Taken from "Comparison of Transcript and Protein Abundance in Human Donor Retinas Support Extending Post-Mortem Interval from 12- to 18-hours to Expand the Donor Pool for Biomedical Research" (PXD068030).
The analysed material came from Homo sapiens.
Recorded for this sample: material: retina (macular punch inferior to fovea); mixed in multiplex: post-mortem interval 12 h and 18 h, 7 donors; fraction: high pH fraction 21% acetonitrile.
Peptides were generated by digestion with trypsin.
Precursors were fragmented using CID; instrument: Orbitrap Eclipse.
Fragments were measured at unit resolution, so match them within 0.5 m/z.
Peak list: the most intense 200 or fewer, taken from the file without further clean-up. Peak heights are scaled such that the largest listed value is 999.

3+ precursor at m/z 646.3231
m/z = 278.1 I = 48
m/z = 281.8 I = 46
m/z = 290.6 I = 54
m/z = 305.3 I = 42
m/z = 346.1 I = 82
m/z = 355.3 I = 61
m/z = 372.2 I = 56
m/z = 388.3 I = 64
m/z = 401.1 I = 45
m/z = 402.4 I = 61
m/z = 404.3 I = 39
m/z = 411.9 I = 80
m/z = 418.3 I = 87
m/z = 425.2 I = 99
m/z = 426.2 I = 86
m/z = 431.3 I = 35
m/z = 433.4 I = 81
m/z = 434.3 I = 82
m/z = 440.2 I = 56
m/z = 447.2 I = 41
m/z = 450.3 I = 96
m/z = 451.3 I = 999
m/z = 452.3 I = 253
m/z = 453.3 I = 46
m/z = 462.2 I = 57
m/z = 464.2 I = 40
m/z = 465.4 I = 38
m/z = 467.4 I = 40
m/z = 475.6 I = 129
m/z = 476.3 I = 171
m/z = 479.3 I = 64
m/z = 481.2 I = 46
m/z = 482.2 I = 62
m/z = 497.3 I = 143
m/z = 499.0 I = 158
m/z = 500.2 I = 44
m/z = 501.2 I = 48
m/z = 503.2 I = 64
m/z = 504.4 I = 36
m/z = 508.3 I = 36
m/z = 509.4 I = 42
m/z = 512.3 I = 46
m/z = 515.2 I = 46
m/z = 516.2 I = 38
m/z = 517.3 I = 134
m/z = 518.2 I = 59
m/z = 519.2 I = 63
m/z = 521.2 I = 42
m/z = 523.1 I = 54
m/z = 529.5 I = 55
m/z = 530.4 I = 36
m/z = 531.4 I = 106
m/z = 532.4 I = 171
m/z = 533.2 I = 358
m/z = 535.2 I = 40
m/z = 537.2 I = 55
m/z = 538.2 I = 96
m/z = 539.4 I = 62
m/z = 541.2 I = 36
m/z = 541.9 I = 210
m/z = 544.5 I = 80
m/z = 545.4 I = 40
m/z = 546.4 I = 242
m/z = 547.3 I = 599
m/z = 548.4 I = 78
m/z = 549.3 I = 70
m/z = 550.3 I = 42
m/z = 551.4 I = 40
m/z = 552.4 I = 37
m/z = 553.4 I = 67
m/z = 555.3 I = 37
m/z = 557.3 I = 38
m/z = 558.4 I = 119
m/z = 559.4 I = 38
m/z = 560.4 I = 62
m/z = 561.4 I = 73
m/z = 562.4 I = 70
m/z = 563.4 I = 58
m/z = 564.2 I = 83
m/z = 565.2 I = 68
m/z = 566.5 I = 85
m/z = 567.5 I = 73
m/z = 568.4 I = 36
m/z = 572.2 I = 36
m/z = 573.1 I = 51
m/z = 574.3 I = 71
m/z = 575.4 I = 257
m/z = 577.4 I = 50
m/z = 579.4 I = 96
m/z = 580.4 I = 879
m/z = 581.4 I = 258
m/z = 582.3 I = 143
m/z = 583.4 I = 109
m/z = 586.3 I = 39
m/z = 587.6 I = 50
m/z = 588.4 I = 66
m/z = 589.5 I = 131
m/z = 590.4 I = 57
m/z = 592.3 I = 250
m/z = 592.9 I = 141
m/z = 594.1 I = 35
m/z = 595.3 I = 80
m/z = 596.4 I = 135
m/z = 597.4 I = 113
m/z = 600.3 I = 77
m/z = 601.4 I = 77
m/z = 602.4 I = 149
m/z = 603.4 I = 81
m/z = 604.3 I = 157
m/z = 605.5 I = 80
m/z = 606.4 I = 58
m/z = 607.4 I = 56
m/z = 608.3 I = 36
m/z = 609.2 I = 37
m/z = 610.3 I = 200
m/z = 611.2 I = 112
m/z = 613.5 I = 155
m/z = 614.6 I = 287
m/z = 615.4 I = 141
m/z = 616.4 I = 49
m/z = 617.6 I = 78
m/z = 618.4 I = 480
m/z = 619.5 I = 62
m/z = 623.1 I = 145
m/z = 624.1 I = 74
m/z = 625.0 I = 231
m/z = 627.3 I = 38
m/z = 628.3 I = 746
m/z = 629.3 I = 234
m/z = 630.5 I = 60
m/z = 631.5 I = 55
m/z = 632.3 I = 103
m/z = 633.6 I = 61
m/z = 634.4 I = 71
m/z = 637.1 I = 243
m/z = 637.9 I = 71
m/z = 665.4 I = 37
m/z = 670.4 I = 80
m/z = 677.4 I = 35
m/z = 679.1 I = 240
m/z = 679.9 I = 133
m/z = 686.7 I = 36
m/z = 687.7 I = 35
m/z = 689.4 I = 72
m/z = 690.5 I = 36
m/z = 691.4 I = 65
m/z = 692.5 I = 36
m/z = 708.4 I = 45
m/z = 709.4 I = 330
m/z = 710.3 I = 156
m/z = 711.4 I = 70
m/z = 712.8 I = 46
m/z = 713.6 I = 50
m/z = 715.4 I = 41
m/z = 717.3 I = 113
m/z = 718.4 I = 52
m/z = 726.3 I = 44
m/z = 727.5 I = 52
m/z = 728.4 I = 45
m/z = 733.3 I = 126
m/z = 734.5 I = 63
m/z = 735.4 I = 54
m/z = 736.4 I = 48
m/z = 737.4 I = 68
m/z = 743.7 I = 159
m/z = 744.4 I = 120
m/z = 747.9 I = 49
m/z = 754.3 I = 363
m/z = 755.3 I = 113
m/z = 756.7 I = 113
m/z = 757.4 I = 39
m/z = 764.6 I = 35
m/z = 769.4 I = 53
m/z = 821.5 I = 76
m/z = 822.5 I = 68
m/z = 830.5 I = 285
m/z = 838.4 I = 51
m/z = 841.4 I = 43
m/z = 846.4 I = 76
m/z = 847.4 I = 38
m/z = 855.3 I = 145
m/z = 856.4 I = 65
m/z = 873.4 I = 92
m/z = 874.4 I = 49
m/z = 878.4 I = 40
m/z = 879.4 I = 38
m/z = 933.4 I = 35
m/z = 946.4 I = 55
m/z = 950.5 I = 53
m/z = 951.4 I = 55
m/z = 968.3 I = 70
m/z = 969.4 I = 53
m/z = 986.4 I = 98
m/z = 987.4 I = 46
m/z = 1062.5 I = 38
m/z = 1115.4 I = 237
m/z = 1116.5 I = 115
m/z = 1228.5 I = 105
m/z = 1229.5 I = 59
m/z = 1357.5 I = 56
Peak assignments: 278.1 (b2) | 425.2 (b3) | 434.3 (y1-NH3) | 451.3 (y1) | 452.3 (y1 M+1) | 476.3 (y5(2+)) | 512.3 (b4) | 533.2 (y6-H2O(2+) or y6-NH3(2+)) | 541.9 (y6(2+)) | 558.4 (b9(2+)) | 580.4 (y2) | 581.4 (y2 M+1) | 592.3 (y7(2+)) | 670.4 (b11-H2O(2+)) | 709.4 (y3) | 710.3 (y3 M+1) | 743.7 (b12(2+)) | 754.3 (b6) | 755.3 (b6 M+1) | 830.5 (y11(2+)) | 855.3 (b7) | 856.4 (b7 M+1) | 986.4 (b8) | 987.4 (b8 M+1) | 1115.4 (b9) | 1116.5 (b9 M+1) | 1228.5 (b10) | 1229.5 (b10 M+1) | 1357.5 (b11)
Matches:
- NYFSELTMELEEK(+304.21)	99%
Calculated mass: 1935.9460 Da | Cleavages seen: 10 of 12 | Taxon: Homo sapiens | Measured neutral mass: 1935.947 Da